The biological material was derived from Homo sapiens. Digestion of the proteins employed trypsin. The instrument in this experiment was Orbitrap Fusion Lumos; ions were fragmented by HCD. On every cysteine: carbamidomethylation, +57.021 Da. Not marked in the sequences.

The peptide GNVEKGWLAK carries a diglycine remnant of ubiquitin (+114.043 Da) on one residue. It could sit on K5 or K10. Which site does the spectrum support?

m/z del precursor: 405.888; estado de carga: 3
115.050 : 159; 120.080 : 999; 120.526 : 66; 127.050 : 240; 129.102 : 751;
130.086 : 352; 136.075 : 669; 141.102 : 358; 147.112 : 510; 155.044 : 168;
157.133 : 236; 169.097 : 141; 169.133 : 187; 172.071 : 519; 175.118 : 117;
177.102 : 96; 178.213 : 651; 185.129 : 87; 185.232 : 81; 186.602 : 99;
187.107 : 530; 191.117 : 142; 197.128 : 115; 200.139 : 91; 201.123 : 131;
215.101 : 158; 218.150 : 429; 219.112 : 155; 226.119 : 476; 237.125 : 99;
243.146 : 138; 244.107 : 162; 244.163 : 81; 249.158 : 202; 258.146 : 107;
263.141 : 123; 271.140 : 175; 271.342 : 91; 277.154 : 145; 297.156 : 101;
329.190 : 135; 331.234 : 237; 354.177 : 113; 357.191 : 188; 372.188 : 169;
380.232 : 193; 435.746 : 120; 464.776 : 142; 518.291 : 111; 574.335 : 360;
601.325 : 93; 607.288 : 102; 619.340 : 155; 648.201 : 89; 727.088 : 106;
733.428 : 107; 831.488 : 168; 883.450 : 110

The modification is located at K5, i.e. GNVEK[GG]GWLAK. K5 accounts for y1 at 147.112, y2 at 218.150 and y5 at 574.335, which K10 cannot do.

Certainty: confident
What each peak is: y1-H2O 129.10; b2 172.07; y1 147.11; y2 218.15; y5 574.34; y1-NH3 130.09; y3 331.23; int. GWL 357.19; b3 271.14; b2-NH3 155.04; a3 243.15; y2-NH3 201.12; y2-H2O 200.14